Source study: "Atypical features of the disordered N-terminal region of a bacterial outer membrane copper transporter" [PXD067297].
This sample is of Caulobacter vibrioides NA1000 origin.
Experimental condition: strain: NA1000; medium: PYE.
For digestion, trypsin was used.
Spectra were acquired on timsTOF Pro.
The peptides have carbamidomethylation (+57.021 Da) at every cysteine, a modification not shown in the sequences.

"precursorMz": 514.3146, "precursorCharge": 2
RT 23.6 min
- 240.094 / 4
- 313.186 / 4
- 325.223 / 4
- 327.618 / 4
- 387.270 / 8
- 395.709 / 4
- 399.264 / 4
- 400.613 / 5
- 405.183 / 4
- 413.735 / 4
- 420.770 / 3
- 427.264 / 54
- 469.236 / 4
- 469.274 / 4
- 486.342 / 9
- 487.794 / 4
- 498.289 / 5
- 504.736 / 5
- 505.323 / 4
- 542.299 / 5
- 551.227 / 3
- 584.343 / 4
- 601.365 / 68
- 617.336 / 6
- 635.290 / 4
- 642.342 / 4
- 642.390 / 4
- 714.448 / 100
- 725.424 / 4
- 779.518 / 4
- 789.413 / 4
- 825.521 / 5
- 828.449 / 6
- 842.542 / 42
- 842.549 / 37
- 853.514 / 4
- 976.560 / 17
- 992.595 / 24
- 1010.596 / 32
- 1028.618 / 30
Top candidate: GQKIDVVLR
Certainty: confident
Theoretical neutral mass: 1026.6186 Da
Error: -3.8 ppm
Protein: Adenylate kinase (adk, B8H4F5)
Residues: 104-112
Protein's organism: Caulobacter vibrioides
Neutral mass: 1026.615 Da
Residues whose order the peaks leave open: G1-Q2, V7-L8
Assignments: 387.270 y3; 486.342 y4; 601.365 y5; 714.448 y6; 842.549 y7; 427.264 b4; 542.299 b5; 853.514 b8; 584.343 y5-NH3; 825.521 y7-NH3